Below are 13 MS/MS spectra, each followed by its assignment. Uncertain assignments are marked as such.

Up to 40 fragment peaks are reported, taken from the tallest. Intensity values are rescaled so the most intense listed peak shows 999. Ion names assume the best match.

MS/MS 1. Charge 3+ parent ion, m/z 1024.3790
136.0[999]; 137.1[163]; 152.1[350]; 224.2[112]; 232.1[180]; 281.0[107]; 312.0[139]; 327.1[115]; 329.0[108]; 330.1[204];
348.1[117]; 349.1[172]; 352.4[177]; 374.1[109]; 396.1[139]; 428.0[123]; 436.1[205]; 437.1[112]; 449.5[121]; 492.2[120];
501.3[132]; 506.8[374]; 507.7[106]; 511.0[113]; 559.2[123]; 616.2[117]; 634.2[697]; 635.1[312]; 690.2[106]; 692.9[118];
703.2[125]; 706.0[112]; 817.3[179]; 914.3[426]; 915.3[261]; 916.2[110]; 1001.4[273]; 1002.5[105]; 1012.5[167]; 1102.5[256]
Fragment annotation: none
Candidates, best first: unknown

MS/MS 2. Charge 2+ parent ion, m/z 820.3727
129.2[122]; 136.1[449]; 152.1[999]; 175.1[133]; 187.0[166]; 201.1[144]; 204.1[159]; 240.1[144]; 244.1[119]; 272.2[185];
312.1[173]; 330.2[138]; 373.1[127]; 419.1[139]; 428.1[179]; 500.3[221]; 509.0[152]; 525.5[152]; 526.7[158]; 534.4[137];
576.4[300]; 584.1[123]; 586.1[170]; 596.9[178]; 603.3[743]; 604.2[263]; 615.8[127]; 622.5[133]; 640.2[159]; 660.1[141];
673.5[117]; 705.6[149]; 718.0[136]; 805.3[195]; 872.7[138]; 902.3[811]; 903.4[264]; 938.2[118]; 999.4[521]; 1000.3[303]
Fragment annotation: y8 (902.3); y5 (603.3); y9 (999.4); y9 isotope (1000.3); y8 isotope (903.4); y5 isotope (604.2); y9 2+ (500.3); y7 (805.3); y2 (272.2); b7-H3PO4 (640.2); b2 (201.1); b3-H2O (240.1); y3 (419.1); y1 (175.1); b4 (373.1)
Candidates, best first:
#1 LSGDTS(ph)PPTTPSFPR [90%]
#2 LSGDT(ph)SPPTTPSFPR [5%]
Localization is not certain.

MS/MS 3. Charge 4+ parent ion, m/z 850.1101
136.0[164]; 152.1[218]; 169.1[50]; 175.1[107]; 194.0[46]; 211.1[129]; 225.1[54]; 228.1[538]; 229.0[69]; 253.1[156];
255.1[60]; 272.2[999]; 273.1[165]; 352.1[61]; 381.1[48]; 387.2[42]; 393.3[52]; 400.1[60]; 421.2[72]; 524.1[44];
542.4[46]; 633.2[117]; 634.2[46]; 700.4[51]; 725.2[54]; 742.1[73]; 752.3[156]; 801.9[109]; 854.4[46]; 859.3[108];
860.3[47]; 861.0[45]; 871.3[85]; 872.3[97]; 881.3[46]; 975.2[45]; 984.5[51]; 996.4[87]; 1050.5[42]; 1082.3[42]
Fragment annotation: none
Candidates, best first: none found

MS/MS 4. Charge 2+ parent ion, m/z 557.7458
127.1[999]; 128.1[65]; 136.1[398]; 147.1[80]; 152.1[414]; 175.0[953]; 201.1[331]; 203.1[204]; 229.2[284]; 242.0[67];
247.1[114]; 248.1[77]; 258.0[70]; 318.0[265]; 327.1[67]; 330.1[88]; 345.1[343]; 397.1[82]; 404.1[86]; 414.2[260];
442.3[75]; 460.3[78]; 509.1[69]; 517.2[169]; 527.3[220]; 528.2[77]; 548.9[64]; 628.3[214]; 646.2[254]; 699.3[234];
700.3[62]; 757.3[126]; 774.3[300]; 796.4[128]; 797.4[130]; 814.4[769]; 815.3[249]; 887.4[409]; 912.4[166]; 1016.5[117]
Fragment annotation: a2 (175.0); y8-H3PO4 (814.4); y3 (345.1); b3 (318.0); y4-H3PO4 (414.2); y8-H3PO4 isotope (815.3); y7-H3PO4 (699.3); y5-H3PO4 (527.3); y6-H3PO4 (628.3); b2 (203.1); y8 (912.4); y7 (797.4); y1 (147.1); y5-H3PO4 isotope (528.2); y2 (248.1); y3-H2O (327.1); p-H2O 2+ (548.9); y7-H3PO4 isotope (700.3)
Candidates, best first:
#1 AMDATLS(ph)PTK [98%]

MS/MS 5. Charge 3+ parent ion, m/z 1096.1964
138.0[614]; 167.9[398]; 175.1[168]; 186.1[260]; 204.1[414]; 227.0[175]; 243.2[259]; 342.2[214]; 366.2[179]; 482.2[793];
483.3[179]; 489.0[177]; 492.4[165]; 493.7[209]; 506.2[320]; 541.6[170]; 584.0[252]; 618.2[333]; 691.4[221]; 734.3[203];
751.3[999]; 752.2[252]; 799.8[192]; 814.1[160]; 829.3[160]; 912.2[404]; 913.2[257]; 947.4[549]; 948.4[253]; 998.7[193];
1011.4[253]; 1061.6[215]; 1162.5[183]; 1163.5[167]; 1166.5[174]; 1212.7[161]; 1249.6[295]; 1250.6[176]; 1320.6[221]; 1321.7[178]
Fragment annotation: none
Candidates, best first: unidentified

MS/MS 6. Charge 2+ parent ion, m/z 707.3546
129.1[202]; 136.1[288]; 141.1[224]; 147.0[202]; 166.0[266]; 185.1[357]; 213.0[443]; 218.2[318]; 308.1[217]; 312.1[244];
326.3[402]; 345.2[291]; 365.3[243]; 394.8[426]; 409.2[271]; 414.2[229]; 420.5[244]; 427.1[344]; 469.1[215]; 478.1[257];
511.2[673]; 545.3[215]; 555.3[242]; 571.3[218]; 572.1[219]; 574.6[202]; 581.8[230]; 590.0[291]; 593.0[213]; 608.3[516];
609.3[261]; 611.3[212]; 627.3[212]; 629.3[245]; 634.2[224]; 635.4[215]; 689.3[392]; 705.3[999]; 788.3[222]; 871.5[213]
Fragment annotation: y7 (705.3); y5 (511.2); y6 (608.3); b2 (213.0); y8-H3PO4 2+ (394.8); b3 (326.3); a2 (185.1); b4 (427.1); y2 (218.2); b4-H2O (409.2); y6 isotope (609.3); y4 (414.2); y8-H3PO4 or b7-H2O (788.3); b3-H2O (308.1); b6-H3PO4 (611.3); y1 (147.0); y1-H2O (129.1)
Candidates, best first:
#1 DPLTTT(ph)PPPPVAK [85%]
#2 DPLTT(ph)TPPPPVAK [10%]
#3 DPLT(ph)TTPPPPVAK [5%]
Localization is not certain.

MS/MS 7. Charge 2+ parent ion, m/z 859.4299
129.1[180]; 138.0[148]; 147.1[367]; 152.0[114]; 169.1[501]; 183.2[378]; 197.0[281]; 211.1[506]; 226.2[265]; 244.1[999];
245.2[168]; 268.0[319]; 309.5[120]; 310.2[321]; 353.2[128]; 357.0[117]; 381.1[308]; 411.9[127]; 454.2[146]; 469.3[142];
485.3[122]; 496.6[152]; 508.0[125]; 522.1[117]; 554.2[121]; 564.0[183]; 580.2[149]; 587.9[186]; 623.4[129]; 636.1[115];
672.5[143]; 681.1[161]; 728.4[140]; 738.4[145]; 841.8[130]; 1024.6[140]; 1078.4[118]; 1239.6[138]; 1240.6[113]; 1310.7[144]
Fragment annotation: y2 (244.1); b2 (211.1); a2 (183.2); y1 (147.1); b3 (310.2); b4 (381.1); y2-H2O (226.2); y1-H2O (129.1); y6-H3PO4 (580.2); y4 (454.2); y8-H3PO4 (738.4); y14-H3PO4 (1310.7); y11-H3PO4 (1024.6); y13-H3PO4 (1239.6); a4 (353.2); y13-H3PO4 isotope (1240.6)
Candidates, best first:
#1 LPVASQASQGTGS(ph)PIPK [90%]
#2 LPVASQASQGT(ph)GSPIPK [5%]
Localization is not certain.

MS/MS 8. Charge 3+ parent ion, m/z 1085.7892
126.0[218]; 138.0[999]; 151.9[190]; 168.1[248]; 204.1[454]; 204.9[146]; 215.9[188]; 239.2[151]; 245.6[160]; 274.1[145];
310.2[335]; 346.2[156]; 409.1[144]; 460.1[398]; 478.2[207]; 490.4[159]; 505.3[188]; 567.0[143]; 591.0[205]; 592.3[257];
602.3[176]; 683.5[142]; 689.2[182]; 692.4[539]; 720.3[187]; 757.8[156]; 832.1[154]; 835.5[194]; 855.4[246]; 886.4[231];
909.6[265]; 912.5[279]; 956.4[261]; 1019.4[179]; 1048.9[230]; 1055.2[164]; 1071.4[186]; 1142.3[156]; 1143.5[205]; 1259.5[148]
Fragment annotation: none
Candidates, best first: no reliable match

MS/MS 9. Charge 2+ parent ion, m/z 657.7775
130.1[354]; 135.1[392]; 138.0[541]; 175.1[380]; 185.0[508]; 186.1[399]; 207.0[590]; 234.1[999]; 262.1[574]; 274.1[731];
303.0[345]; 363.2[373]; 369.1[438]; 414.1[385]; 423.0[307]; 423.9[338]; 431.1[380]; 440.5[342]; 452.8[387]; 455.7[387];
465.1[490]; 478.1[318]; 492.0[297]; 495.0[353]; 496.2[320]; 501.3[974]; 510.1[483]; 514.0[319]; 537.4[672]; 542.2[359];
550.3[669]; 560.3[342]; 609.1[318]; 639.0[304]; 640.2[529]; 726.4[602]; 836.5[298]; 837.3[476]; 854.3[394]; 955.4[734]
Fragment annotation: a2 (234.1); y8-H3PO4 (955.4); y6-H3PO4 (726.4); b2 (262.1); y7-H3PO4 (854.3); y1 (175.1); y3 (431.1); b3 (363.2); y2 (303.0); y4 (560.3); p-H3PO4 2+ (609.1)
Candidates, best first:
#1 NFTQS(ph)PEQQR [99%]

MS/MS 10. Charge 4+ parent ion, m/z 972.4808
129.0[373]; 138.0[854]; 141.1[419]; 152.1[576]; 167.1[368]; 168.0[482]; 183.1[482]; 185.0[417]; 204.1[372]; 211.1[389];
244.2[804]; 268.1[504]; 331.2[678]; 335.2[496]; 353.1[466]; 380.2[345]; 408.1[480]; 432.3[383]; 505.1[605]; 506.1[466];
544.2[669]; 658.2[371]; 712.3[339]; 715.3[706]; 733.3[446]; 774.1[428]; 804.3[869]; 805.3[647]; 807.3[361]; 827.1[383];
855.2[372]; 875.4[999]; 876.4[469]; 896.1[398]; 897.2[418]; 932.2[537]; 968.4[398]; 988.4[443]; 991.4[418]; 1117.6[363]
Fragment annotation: none
Candidates, best first: none found

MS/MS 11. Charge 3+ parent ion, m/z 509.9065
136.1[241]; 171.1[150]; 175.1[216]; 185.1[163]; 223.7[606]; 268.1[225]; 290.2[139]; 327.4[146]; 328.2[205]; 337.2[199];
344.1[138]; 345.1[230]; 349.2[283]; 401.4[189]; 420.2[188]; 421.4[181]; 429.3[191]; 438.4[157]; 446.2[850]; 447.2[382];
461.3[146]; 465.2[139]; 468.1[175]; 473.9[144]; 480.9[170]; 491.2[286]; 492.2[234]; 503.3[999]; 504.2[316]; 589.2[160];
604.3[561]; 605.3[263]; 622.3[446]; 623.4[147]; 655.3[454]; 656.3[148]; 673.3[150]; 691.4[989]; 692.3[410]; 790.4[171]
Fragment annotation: y5 (503.3); y7 (691.4); y4 (446.2); y4 2+ (223.7); y6 (604.3); y7 isotope (692.3); y5 isotope (504.2); y3 (349.2); y6 isotope (605.3); y1 (175.1); y7-H2O 2+ (337.2); y8 (790.4)
Candidates, best first:
#1 ATS(ph)PSTLVSTGPSSR [60%]
#2 ATSPS(ph)TLVSTGPSSR [15%]
#3 AT(ph)SPSTLVSTGPSSR [10%]
#4 ATSPST(ph)LVSTGPSSR [5%]
Localization is not certain.

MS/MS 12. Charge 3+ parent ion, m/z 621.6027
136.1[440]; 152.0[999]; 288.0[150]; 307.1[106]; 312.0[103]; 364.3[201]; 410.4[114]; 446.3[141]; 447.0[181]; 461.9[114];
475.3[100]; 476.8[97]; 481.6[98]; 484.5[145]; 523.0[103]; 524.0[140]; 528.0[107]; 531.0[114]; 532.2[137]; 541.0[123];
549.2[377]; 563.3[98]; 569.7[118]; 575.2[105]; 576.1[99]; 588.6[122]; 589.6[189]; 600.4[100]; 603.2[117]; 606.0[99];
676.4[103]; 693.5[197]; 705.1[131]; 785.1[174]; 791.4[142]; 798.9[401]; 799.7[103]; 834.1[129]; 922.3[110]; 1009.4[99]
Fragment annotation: none
Candidates, best first: unknown

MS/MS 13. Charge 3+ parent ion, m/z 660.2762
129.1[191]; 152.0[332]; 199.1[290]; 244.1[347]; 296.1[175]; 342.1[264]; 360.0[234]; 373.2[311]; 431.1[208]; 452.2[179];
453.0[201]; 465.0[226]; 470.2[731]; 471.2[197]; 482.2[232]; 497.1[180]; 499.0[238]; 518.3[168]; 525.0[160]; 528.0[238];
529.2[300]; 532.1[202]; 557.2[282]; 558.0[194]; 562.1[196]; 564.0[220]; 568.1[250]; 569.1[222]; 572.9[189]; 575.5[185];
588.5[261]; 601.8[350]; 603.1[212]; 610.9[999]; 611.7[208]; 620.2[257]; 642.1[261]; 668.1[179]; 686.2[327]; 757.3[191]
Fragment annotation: y4 (470.2); y6 (686.2); y3 (373.2); b2 (199.1); y5 (557.2); y4 isotope (471.2); y7 (757.3); y4-H2O (452.2); b5 2+ (296.1)
Candidates, best first:
#1 TPS(ph)PKEEDEEAESPPEK [90%]
#2 T(ph)PSPKEEDEEAESPPEK [5%]
Localization is not certain.

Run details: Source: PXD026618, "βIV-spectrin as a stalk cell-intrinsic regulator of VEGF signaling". The sample was sourced from Mus musculus. Recorded on Orbitrap Fusion Lumos. Fragment masses are of low resolution, good to about 0.5 m/z.